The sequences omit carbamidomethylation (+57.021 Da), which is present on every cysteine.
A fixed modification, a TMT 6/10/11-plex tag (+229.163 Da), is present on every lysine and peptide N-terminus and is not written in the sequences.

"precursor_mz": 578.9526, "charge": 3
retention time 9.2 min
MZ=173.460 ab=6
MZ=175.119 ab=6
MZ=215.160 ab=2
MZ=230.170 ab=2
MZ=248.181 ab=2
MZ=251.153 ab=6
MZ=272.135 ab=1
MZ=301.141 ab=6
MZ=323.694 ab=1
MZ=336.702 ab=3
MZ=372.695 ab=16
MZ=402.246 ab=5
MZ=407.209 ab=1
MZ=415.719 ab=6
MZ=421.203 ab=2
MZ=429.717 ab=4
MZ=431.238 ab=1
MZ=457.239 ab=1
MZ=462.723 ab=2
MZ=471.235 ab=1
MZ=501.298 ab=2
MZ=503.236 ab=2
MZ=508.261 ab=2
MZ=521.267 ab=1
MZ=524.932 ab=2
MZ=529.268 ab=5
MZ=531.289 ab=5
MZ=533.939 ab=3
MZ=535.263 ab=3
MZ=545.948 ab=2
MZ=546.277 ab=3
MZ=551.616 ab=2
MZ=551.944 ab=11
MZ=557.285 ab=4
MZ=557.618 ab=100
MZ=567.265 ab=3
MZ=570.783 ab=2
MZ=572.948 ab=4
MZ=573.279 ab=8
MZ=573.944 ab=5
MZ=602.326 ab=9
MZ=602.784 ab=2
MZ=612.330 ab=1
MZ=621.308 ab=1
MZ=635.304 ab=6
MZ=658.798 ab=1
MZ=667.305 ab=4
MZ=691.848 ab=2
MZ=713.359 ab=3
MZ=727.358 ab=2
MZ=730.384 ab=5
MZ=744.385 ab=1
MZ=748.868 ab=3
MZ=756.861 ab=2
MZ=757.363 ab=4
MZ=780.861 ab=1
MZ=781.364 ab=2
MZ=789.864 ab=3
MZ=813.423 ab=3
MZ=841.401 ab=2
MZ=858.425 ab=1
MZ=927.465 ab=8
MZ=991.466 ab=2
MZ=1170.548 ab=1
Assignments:
y1: 175.119
cleaved tag: 230.170
b2^2: 251.153
y2-NH3: 272.135
b4^2: 372.695
y3: 402.246
b5-NH3^2: 421.203
b5^2: 429.717
b2: 501.298
b6^2: 503.236
y4: 531.289
p-CH4SO^3: 557.618
b7^2: 567.265
p-H2O^3: 572.948
p-NH3^3: 573.279
y5: 602.326
b8^2: 602.784
b3-NH3: 612.330
b9^2: 667.305
y6-NH3: 713.359
b4-NH3: 727.358
y6: 730.384
b4: 744.385
b11^2: 780.861
b11^2 M+1: 781.364
y7-CH4SO: 813.423
b5-NH3: 841.401
b5: 858.425
y8-CH4SO: 927.465
y8: 991.466
y10-CH4SO: 1170.548
Sequence: RDQDNM(ox)QAELNR
Estimated confidence: confident
Other contenders: none in contention
Intensity explained: 68%
From protein: Kinesin-1 heavy chain (KIF5B, P33176)
Taxon: Homo sapiens

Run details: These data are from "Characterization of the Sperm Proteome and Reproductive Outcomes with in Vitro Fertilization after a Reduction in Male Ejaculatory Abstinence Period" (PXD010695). The sample under study is from Homo sapiens. The sample: material: sperm from semen; clinical group: normal. Cleaved with trypsin. The measurements used Orbitrap Fusion as the mass spectrometer and HCD for fragmentation.